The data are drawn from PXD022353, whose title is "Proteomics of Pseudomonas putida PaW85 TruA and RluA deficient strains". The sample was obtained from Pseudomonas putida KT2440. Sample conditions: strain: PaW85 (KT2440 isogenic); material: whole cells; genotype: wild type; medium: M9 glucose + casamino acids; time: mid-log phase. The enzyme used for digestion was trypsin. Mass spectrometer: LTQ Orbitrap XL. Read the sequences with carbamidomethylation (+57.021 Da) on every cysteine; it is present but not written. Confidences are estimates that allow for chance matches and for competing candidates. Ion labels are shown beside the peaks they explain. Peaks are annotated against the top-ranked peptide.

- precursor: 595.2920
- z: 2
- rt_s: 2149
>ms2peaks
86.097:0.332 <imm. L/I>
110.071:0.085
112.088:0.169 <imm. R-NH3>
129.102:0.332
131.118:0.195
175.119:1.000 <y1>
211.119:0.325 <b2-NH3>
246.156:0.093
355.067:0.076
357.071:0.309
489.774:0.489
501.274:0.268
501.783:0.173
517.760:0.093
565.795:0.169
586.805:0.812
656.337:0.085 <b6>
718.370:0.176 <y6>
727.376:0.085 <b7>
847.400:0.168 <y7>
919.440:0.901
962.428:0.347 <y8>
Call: ARDEALAQCR (prob. 0.99)
Modified residues: only the fixed ones
Molecular formula: C46H80N18O17S
Precursor error: +2.1 ppm
Share of listed intensity explained: 40%
Cleavages seen: 6 of 9
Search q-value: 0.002
Species: Pseudomonas putida
Measured neutral mass: 1188.569 Da
Order not shown by the fragments: A1-R2, A5-L6, Q8-C9